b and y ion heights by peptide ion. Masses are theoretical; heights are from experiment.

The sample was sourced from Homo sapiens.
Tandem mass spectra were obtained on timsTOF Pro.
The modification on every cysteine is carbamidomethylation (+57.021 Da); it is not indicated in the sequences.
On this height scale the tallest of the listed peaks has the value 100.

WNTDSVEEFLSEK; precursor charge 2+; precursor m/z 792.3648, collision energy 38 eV
276.155	17	y2
301.130	25	b2
363.187	35	y3
402.177	17	b3
476.271	38	y4
517.204	16	b4
604.236	15	b5
623.340	10	y5
703.305	2	b6
752.383	41	y6
832.347	11	b7
881.425	100	y7
961.390	2	b8
980.494	24	y8
1067.526	29	y9
1108.458	6	b9
1182.552	18	y10
1221.542	11	b10
1283.600	32	y11
1397.643	2	y12
1437.617	11	b12

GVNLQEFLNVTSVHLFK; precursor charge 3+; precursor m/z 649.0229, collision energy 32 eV
271.140	31	b3
294.181	23	y2
365.716	39	y6++
384.224	43	b4
407.265	19	y3
512.283	48	b5
544.324	22	y4
643.393	26	y5
652.872	33	y11++
717.393	48	y12++
730.425	33	y6
781.422	43	y13++
788.394	65	b7
831.472	100	y7
837.964	41	y14++
894.986	32	y15++
901.478	15	b8
930.541	37	y8
1044.584	32	y9
1157.668	26	y10
1304.736	46	y11
1433.779	22	y12

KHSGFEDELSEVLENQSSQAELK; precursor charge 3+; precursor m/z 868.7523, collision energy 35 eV
260.197	80	y2
389.239	45	y3
460.277	51	y4
465.701	42	b8++
502.754	52	y9++
522.243	61	b9++
557.283	21	b5
565.759	57	b10++
567.275	91	y10++
588.335	53	y5
623.817	64	y11++
630.281	24	b11++
675.367	77	y6
679.815	100	b12++
686.326	29	b6
736.357	63	b13++
762.399	47	y7
781.389	45	y14++
800.878	44	b14++
801.353	51	b7
857.900	57	b15++
890.458	87	y8
921.929	70	b16++
930.395	52	b8
1004.501	44	y9
1043.479	45	b9
1072.990	47	b19++
1108.509	36	b20++
1133.543	57	y10
1170.048	45	y21++
1173.030	38	b21++
1229.572	43	b22++
1246.627	46	y11
1358.622	29	b12

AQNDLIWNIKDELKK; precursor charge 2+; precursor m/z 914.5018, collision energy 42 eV
429.173	55	b4
542.257	100	b5
655.341	90	b6
760.456	84	y6
841.420	9	b7
987.583	63	y8
1173.663	73	y9
1440.712	39	b12
1514.858	78	y12

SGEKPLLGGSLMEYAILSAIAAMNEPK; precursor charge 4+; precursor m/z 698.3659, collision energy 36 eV
585.813	69	b12++
612.335	68	b6
618.292	35	y5
650.334	66	b13++
689.329	56	y6
725.419	70	b7
731.866	68	b14++
760.366	69	y7
782.441	66	b8
839.462	100	b9
873.450	44	y8
926.494	56	b10
944.487	93	y9
1031.519	43	y10
1170.619	21	b12
1299.661	55	b13